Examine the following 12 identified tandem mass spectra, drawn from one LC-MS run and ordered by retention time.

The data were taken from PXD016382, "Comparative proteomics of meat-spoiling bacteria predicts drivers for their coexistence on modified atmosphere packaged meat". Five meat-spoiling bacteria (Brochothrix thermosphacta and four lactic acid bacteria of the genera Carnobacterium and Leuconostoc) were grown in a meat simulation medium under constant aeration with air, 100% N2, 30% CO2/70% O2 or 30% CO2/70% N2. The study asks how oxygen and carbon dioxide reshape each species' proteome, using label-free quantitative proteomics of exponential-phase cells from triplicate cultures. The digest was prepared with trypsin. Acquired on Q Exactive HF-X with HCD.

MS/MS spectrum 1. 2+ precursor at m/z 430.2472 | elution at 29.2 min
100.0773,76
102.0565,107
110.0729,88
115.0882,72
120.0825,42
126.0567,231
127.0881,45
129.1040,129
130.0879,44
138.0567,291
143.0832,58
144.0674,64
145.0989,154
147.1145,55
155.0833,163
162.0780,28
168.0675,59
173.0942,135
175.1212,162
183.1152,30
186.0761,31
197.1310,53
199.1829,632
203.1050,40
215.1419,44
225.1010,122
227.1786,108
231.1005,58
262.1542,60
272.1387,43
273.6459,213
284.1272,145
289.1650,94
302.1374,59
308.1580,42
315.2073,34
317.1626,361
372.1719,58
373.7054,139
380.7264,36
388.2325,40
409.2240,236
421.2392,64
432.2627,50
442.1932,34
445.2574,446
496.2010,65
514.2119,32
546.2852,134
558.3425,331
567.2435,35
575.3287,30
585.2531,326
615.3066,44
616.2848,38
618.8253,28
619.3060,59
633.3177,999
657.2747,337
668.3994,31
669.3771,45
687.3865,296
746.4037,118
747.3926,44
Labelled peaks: {"y1": 175.1212, "y2": 262.1542, "y3": 409.2240, "y4": 546.2852, "y4 2+": 273.6459, "y5": 633.3177, "y5 2+": 317.1626, "y6": 746.4037, "y6 2+": 373.7054, "b2": 227.1786, "y5-H2O": 615.3066, "y5-H2O 2+": 308.1580, "a2": 199.1829, "precursor-H2O 2+": 421.2392, "internal SH": 225.1010, "internal SHF": 372.1719, "imm. H": 110.0729, "imm. F": 120.0825}
Proposed sequence: LISHFSR (0.99)
Monoisotopic mass: 858.4712 Da
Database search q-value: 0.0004
Source protein: GntR family transcriptional regulator (C122C_1406, A0A9Q3XSM2)
Likely co-fragmented peptide: ATELGVNR (2+), giving b2 173.0942, y2 289.1650, b3 302.1374, y3 388.2325, y4 445.2574, y5 558.3425, y6 687.3865

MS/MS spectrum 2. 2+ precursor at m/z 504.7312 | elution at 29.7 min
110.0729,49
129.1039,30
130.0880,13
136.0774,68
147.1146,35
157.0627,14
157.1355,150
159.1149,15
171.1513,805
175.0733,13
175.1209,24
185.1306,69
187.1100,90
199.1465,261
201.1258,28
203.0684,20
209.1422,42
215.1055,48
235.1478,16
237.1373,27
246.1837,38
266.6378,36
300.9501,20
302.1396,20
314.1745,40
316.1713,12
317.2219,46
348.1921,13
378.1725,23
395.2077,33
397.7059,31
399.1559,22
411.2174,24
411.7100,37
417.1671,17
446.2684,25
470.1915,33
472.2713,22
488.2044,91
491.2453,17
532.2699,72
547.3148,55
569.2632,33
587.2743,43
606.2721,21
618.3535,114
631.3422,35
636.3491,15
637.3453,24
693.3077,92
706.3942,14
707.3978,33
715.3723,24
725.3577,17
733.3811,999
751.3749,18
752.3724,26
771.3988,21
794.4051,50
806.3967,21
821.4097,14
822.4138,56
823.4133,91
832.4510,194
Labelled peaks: {"y1": 175.1209, "y4": 491.2453, "y5": 606.2721, "y6": 693.3077, "y7": 806.3967, "b2": 203.0684, "a2": 175.0733}
Proposed sequence: SDISDNMAR (0.90)
Monoisotopic mass: 1007.4342 Da
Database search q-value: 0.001

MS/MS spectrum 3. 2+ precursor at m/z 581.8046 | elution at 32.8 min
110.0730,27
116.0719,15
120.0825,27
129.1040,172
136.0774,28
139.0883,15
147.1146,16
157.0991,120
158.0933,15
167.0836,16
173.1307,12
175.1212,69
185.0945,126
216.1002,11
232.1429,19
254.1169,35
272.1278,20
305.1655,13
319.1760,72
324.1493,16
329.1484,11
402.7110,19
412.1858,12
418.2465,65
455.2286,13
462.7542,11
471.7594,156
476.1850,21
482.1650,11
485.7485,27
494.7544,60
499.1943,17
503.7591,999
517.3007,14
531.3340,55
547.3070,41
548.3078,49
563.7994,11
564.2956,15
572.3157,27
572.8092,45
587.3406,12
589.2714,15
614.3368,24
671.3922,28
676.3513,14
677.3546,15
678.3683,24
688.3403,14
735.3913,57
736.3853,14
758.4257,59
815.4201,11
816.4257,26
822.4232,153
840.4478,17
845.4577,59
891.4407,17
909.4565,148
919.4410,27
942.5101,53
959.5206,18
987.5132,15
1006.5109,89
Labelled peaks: {"y1": 175.1212, "y2": 232.1429, "y3": 319.1760, "y4": 418.2465, "y5": 531.3340, "y6": 678.3683, "y7": 735.3913, "y8": 822.4232, "y9": 909.4565, "y9 2+": 455.2286, "y10": 1006.5109, "y10 2+": 503.7591, "b2": 157.0991, "y1-NH3": 158.0933, "y7-CH4SO": 671.3922, "y8-CH4SO": 758.4257, "y8-H2O 2+": 402.7110, "y9-CH4SO": 845.4577, "y9-H2O": 891.4407, "y10-CH4SO": 942.5101, "y10-CH4SO 2+": 471.7594, "y10-H2O 2+": 494.7544, "b2-H2O": 139.0883, "a2": 129.1040, "internal PS-H2O": 167.0836, "internal PS": 185.0945, "internal PSS-H2O": 254.1169, "internal PSS": 272.1278, "internal PSSG": 329.1484, "internal PSSGM(ox)": 476.1850, "internal PSSGM(ox)I": 589.2714}
Proposed sequence: GVPSSGM(ox)IVSGR (0.99)
Monoisotopic mass: 1161.5812 Da
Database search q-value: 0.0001

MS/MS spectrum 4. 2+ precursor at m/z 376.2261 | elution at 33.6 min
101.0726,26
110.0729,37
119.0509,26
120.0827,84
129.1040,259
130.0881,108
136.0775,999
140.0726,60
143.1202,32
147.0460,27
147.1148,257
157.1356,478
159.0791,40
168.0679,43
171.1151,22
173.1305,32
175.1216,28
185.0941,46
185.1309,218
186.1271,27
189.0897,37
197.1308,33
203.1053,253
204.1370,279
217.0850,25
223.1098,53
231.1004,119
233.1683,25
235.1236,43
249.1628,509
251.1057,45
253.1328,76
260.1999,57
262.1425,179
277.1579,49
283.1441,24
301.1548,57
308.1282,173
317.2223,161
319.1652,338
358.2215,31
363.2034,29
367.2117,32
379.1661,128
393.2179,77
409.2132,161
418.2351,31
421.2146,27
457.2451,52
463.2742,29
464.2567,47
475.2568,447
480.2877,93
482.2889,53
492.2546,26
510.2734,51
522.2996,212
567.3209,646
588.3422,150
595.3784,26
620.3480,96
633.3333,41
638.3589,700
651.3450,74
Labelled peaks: {"y1": 147.1148, "y2": 260.1999, "y3": 317.2223, "y4": 480.2877, "y5": 567.3209, "y6": 638.3589, "b2": 185.1309, "b5": 492.2546, "y1-H2O": 129.1040, "y1-NH3": 130.0881, "y6-H2O": 620.3480, "a2": 157.1356, "a5": 464.2567, "internal GI-CO": 143.1202, "internal AS": 159.0791, "internal GI": 171.1151, "internal SY-CO": 223.1098, "internal SY": 251.1057, "internal SYG": 308.1282, "internal ASYG": 379.1661, "internal SYGI": 421.2146, "imm. Y": 136.0775}
Proposed sequence: LASYGIK (0.99)
Monoisotopic mass: 750.4276 Da
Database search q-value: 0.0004

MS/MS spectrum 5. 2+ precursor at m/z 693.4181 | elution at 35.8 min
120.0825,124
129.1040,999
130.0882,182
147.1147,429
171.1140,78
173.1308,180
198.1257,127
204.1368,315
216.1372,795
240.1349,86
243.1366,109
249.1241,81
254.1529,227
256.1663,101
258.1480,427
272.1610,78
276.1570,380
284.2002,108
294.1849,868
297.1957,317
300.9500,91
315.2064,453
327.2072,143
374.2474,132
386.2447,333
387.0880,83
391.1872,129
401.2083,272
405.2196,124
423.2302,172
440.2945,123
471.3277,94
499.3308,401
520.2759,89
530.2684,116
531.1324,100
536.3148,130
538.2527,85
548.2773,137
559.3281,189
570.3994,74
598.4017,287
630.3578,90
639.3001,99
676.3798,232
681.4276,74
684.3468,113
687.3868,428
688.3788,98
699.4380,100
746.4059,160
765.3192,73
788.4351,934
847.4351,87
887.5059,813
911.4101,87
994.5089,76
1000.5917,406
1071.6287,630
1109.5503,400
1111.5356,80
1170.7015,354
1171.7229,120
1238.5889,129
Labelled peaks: {"y1": 147.1147, "y2": 204.1368, "y4": 374.2474, "y6": 559.3281, "y8": 687.3868, "y9": 788.4351, "y10": 887.5059, "y11": 1000.5917, "y12": 1071.6287, "y12 2+": 536.3148, "y13": 1170.7015, "b2": 216.1372, "b3": 315.2064, "b4": 386.2447, "b5": 499.3308, "b6": 598.4017, "y1-H2O": 129.1040, "y1-NH3": 130.0882, "b2-H2O": 198.1257, "b3-H2O": 297.1957, "internal VA": 171.1140, "internal VTG-H2O": 240.1349, "internal VTG": 258.1480, "internal VAL": 284.2002}
Proposed sequence: SKVALVTGAGQGIGK (0.99)
Monoisotopic mass: 1384.8038 Da
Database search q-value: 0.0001
Source protein: diacetyl reductase [(S)-acetoin forming] (C122C_1679, A0A9Q3SXF0)
Likely co-fragmented peptide: YRQNALTFDEK (2+), giving y2 276.1570, y3 391.1872, b6 746.4059, b9 1109.5503, b10 1238.5889

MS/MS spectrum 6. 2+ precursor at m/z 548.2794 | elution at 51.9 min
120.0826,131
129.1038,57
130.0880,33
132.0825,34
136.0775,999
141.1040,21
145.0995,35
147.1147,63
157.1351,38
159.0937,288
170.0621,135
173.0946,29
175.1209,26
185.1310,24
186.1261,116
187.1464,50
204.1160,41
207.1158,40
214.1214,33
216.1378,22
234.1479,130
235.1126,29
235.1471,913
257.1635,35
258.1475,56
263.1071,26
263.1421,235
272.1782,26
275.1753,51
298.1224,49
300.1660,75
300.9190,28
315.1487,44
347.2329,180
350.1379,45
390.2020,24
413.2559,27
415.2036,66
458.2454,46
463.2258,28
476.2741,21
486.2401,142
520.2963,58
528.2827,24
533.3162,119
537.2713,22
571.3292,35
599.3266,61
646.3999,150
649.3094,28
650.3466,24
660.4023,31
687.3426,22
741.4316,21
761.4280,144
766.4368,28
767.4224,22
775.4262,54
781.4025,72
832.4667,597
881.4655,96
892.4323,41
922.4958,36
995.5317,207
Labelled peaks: {"y1": 147.1147, "y2": 275.1753, "y3": 390.2020, "y4": 537.2713, "y5": 650.3466, "y6": 781.4025, "b2": 315.1487, "y1-H2O": 129.1038, "y1-NH3": 130.0880, "y2-H2O": 257.1635, "y2-NH3": 258.1475, "y7-NH3": 892.4323, "b2-NH3": 298.1224, "imm. F": 120.0826, "imm. W": 159.0937}
Proposed sequence: WQMLFDQK (0.90)
Monoisotopic mass: 1094.5219 Da
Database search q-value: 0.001
Likely co-fragmented peptide: VYADLWLSK (2+), giving y2 234.1479, b2 263.1421, y3 347.2329, y4 533.3162, y5 646.3999, y6 761.4280, y7 832.4667, y8 995.5317

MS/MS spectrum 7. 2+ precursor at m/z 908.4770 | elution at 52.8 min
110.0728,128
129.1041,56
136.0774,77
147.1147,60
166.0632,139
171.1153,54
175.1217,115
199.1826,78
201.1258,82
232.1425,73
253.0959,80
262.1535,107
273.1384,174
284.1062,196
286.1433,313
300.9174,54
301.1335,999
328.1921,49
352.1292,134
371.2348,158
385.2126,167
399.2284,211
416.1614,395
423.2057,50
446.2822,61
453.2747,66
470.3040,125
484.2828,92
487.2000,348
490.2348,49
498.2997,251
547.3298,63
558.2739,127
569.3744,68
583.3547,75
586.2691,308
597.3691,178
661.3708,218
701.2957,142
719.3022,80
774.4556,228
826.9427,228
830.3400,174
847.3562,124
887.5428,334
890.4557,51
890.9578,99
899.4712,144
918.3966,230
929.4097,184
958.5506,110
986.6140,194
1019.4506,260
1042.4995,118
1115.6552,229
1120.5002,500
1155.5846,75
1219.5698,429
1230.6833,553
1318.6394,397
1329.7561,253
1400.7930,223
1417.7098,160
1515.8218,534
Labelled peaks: {"y1": 175.1217, "y2": 262.1535, "y4": 446.2822, "y5": 547.3298, "y6": 661.3708, "y7": 774.4556, "y8": 887.5428, "y9": 986.6140, "y10": 1115.6552, "y11": 1230.6833, "y12": 1329.7561, "y13": 1400.7930, "y14": 1515.8218, "y15 2+": 826.9427, "b2": 301.1335, "b3": 416.1614, "b4": 487.2000, "b5": 586.2691, "b6": 701.2957, "b7": 830.3400, "b8": 929.4097, "b9": 1042.4995, "b10": 1155.5846, "a2": 273.1384, "a5": 558.2739, "precursor-H2O 2+": 899.4712, "internal IS": 201.1258, "internal HD": 253.0959, "internal HDAV": 423.2057, "imm. H": 110.0728, "imm. Y": 136.0774}
Proposed sequence: YHDAVDEVLLNTAISR (0.99)
Monoisotopic mass: 1814.9163 Da
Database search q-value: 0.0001
Source protein: Low temperature requirement C protein (C122C_1870, A0A9Q3XTJ3)
Likely co-fragmented peptide: GLDIVVVTTAQNDEEGR (2+), giving b2 171.1153, y2 232.1425, b3 286.1433, b4 399.2284, y4 490.2348, b5 498.2997, b6 597.3691, y6 719.3022, y8 918.3966, y9 1019.4506, y10 1120.5002, y11 1219.5698, y12 1318.6394, y13 1417.7098

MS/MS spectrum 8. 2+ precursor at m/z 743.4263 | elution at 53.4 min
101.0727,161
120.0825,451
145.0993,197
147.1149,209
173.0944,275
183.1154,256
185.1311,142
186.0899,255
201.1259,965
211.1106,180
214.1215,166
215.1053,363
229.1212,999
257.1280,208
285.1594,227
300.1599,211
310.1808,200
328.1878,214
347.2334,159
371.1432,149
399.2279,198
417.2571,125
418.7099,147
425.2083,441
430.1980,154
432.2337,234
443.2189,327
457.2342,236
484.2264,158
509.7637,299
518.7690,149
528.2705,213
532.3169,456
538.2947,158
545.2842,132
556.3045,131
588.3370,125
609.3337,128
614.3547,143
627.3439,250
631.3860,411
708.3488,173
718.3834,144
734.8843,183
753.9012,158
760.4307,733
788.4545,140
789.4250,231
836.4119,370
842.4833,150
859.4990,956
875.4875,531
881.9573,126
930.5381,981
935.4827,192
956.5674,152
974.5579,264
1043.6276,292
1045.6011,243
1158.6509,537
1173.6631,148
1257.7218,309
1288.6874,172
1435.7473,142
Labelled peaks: {"y1": 147.1149, "y3": 347.2334, "y5": 532.3169, "y6": 631.3860, "y7": 760.4307, "y8": 859.4990, "y9": 930.5381, "y10": 1043.6276, "y11": 1158.6509, "y12": 1257.7218, "b2": 229.1212, "b3": 328.1878, "b4": 443.2189, "b5": 556.3045, "b6": 627.3439, "y6-NH3": 614.3547, "b2-H2O": 211.1106, "b3-H2O": 310.1808, "b4-H2O": 425.2083, "b5-H2O": 538.2947, "b6-H2O": 609.3337, "a2": 201.1259, "internal LA": 185.1311, "internal GQ": 186.0899, "internal VD": 215.1053, "internal VGQ": 285.1594, "internal DLA": 300.1599, "internal VDLA": 399.2279, "imm. Q": 101.0727}
Proposed sequence: EVVDLAVEVGQTVK (0.90)
Monoisotopic mass: 1484.8086 Da
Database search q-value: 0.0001
Source protein: Transcription termination/antitermination protein NusG (nusG, A0A9Q3XSH6)

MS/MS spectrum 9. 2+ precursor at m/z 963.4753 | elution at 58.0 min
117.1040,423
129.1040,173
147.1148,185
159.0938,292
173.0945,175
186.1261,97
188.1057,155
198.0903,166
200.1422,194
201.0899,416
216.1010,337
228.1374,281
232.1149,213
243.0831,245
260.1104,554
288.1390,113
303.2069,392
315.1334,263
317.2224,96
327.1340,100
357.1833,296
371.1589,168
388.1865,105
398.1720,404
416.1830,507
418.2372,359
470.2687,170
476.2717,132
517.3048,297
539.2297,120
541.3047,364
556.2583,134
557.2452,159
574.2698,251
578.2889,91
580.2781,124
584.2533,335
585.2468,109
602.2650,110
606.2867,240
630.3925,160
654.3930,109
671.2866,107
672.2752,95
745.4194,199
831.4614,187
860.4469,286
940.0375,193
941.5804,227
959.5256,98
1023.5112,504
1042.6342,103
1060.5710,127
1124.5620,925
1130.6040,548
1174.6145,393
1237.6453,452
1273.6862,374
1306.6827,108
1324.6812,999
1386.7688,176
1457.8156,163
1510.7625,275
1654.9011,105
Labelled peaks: {"y1": 147.1148, "y3": 303.2069, "y4": 418.2372, "y5": 517.3048, "y6": 630.3925, "y7": 745.4194, "y8": 860.4469, "y9": 1023.5112, "y10": 1124.5620, "y11": 1237.6453, "y12": 1324.6812, "y13": 1510.7625, "b2": 201.0899, "b3": 315.1334, "b4": 416.1830, "b5": 602.2650, "y1-H2O": 129.1040, "b4-H2O": 398.1720, "b5-H2O": 584.2533, "b6-H2O": 671.2866, "b6-NH3": 672.2752, "a2": 173.0945, "a4": 388.1865, "a5": 574.2698, "internal NT-CO": 188.1057, "internal NT-H2O": 198.0903, "internal NT": 216.1010, "internal TW": 288.1390, "imm. W": 159.0938}
Proposed sequence: AENTWSLTYDDIVDGVK (0.99)
Monoisotopic mass: 1924.9054 Da
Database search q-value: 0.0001
Likely co-fragmented peptide: NIELAIVNTQGGQIGIMR (2+), giving b2 228.1374, b3 357.1833, b4 470.2687, y4 476.2717, b5 541.3047, b6 654.3930, y8 831.4614, y9 959.5256, y10 1060.5710, y11 1174.6145, y12 1273.6862, y13 1386.7688, y14 1457.8156

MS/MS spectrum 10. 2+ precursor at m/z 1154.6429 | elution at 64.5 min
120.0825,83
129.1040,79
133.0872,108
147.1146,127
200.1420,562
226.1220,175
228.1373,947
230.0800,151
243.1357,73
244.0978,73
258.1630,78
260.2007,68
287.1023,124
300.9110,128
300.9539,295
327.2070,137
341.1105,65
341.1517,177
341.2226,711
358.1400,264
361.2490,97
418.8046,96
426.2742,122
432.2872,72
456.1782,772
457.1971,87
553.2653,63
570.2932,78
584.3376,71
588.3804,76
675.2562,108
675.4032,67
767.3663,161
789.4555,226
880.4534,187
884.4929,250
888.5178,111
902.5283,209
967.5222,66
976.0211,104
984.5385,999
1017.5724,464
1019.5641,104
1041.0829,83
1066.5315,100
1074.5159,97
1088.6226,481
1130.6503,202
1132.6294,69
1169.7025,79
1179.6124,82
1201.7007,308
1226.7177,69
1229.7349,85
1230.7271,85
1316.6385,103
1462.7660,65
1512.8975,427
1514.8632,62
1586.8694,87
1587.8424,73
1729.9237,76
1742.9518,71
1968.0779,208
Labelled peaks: {"y1": 147.1146, "y2": 260.2007, "y3": 361.2490, "y4": 432.2872, "y6": 588.3804, "y8": 789.4555, "y10": 1088.6226, "y11": 1201.7007, "y14": 1512.8975, "y16": 1742.9518, "y18": 1968.0779, "y18 2+": 984.5385, "y19 2+": 1041.0829, "b2": 228.1373, "b3": 341.2226, "y1-H2O": 129.1040, "y18-NH3 2+": 976.0211, "a2": 200.1420, "internal PQ": 226.1220, "internal QD": 244.0978, "internal PQD": 341.1517, "internal PQDD": 456.1782}
Proposed sequence: NLIPQDDPTLLWINSGVATLK (0.99)
Monoisotopic mass: 2307.2474 Da
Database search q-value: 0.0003

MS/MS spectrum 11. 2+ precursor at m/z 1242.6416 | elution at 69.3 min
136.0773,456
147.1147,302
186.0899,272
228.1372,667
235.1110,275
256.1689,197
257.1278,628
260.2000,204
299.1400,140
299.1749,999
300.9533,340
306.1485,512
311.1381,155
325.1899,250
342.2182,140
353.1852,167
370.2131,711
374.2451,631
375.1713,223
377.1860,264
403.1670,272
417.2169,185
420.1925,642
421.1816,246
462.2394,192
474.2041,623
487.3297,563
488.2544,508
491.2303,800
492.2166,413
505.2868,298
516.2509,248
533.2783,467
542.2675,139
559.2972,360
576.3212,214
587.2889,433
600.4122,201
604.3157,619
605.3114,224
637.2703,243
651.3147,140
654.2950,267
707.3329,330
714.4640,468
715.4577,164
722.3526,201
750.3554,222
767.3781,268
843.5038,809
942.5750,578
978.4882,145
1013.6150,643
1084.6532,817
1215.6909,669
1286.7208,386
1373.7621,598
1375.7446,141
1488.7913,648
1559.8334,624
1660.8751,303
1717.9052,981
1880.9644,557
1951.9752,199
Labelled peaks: {"y1": 147.1147, "y2": 260.2000, "y3": 374.2451, "y4": 487.3297, "y5": 600.4122, "y6": 714.4640, "y7": 843.5038, "y8": 942.5750, "y9": 1013.6150, "y10": 1084.6532, "y11": 1215.6909, "y12": 1286.7208, "y13": 1373.7621, "y14": 1488.7913, "y15": 1559.8334, "y16": 1660.8751, "y17": 1717.9052, "y18": 1880.9644, "b2": 228.1372, "b3": 299.1749, "b4": 370.2131, "b5": 533.2783, "b6": 604.3157, "b7": 767.3781, "b4-NH3": 353.1852, "b5-NH3": 516.2509, "b6-NH3": 587.2889, "b7-NH3": 750.3554, "b10-H2O": 978.4882, "a4": 342.2182, "a5": 505.2868, "a6": 576.3212, "internal NA": 186.0899, "internal AY": 235.1110, "internal NAA": 257.1278, "internal AAY": 306.1485, "internal AAYA": 377.1860, "internal NAAY": 420.1925, "imm. Y": 136.0773}
Proposed sequence: INAAYAYGTADSAMAAVENLLNIK (0.99)
Monoisotopic mass: 2483.2366 Da
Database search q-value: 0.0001

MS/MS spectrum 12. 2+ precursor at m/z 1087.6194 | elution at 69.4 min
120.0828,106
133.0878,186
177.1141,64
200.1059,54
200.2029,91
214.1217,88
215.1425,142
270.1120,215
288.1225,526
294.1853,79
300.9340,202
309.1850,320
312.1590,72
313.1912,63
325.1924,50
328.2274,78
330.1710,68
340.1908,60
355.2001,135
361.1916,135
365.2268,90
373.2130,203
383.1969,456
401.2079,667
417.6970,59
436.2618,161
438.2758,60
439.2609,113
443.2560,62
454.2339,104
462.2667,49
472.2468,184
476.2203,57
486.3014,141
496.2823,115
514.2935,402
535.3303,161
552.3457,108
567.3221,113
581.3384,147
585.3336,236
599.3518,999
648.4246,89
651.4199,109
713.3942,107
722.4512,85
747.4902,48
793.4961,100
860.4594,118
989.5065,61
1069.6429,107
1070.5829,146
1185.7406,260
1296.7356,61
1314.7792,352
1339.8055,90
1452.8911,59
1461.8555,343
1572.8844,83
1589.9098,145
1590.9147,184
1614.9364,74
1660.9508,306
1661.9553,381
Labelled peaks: {"y2": 294.1853, "y3": 365.2268, "y4": 436.2618, "y5": 535.3303, "y7": 747.4902, "y11": 1185.7406, "y12": 1314.7792, "y13": 1461.8555, "y14": 1589.9098, "y15": 1660.9508, "b3": 288.1225, "b4": 401.2079, "b5": 514.2935, "b6": 585.3336, "b7": 713.3942, "b8": 860.4594, "b9": 989.5065, "y10-NH3": 1069.6429, "y14-NH3": 1572.8844, "b3-H2O": 270.1120, "b4-H2O": 383.1969, "b5-H2O": 496.2823, "b6-H2O": 567.3221, "a4": 373.2130, "a5": 486.3014, "internal AQ": 200.1059, "internal TL": 215.1425, "internal DTL-H2O": 312.1590, "internal IAQ": 313.1912, "internal TLI": 328.2274, "internal DTL": 330.1710, "internal PLE": 340.1908, "internal EVPL": 439.2609, "internal DTLI": 443.2560, "internal AQFE": 476.2203, "internal PLEVI": 552.3457, "internal PLEVIV": 651.4199, "imm. F": 120.0828, "y14 13C": 1590.9147, "y15 13C": 1661.9553}
Proposed sequence: ADTLIAQFEVPLEVIVAAFK (0.99)
Monoisotopic mass: 2173.2035 Da
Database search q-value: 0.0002